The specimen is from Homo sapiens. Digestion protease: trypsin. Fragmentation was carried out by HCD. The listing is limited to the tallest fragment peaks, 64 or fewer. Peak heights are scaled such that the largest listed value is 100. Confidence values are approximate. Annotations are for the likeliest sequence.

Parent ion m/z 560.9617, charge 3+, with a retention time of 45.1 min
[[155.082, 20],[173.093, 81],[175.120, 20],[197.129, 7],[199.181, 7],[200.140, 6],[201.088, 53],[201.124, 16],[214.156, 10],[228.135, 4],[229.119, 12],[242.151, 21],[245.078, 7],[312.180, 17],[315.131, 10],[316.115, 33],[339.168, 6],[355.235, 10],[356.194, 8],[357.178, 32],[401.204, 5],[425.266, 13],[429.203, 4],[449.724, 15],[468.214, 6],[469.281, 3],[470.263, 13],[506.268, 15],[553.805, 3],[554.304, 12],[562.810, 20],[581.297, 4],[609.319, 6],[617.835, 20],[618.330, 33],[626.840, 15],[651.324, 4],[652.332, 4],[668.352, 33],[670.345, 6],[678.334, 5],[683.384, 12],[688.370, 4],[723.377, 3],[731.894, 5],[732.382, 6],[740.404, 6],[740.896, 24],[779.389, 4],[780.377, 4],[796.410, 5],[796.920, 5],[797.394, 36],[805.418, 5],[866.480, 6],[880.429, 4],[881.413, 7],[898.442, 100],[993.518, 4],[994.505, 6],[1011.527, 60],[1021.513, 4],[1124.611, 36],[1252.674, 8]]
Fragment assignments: y(1) = 175.120, y(2) = 312.180, y(3) = 425.266, y(4) = 554.304, y(5) = 668.352, y(6) = 797.394, y(7) = 898.442, y(7)++ = 449.724, y(8) = 1011.527, y(8)++ = 506.268, y(9) = 1124.611, y(9)++ = 562.810, y(10) = 1252.674, y(10)++ = 626.840, y(11)++ = 683.384, y(12)++ = 740.896, y(13)++ = 805.418, b(2) = 201.088, b(3) = 316.115, b(4) = 429.203, b(6) = 670.345, y(5)-NH3 = 651.324, y(6)-H2O = 779.389, y(7)-H2O = 880.429, y(7)-NH3 = 881.413, y(8)-H2O = 993.518, y(8)-NH3 = 994.505, y(9)-H2O++ = 553.805, y(10)-H2O++ = 617.835, y(10)-NH3++ = 618.330, y(12)-H2O++ = 731.894, y(12)-NH3++ = 732.382, y(13)-H2O++ = 796.410, b(6)-H2O = 652.332, a(2) = 173.093, a(4) = 401.204, internal N(+0.98)L-CO = 201.124, internal LQ-CO = 214.156, internal N(+0.98)L = 229.119, internal LQ = 242.151, internal EN(+0.98) = 245.078, internal LQL = 355.235, internal N(+0.98)LQ = 357.178, internal N(+0.98)LQL = 470.263
Candidate sequences:
#1 AEN(+0.98)LQLLTENELHR - 99%
Formula: C71H117N21O26
Theoretical neutral mass: 1679.8479 Da
Intensity explained: 87%